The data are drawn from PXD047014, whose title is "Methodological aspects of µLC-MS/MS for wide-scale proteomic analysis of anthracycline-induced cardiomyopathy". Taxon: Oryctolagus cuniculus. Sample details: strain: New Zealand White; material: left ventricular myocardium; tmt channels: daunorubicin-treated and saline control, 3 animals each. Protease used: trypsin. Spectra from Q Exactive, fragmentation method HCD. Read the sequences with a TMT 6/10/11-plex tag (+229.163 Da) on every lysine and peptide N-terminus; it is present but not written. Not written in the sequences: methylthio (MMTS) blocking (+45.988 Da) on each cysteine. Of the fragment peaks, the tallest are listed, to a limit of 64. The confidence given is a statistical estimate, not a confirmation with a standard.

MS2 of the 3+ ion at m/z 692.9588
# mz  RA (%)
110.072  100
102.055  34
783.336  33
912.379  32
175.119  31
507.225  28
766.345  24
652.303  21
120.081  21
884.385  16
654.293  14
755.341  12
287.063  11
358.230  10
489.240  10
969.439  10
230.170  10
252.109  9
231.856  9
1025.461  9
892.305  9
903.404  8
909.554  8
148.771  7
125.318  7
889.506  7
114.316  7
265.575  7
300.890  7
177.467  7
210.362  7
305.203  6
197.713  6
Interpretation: GACFEELCHNYAQDR
Confidence in the match: very high
Precursor mass error: +1.0 ppm
Organism: Oryctolagus cuniculus
Precursor neutral mass: 2075.855 Da
Identified fragments: 102.055 = imm. E, 110.072 = imm. H, 120.081 = imm. F, 175.119 = y1, 230.170 = intact tag, 252.109 = int. HN, 287.063 = int. CH, 358.230 = b2, 489.240 = y4, 507.225 = b3, 652.303 = y5, 654.293 = b4, 755.341 = a5, 766.345 = y6, 783.336 = b5, 884.385 = a6, 903.404 = y7, 912.379 = b6, 1025.461 = b7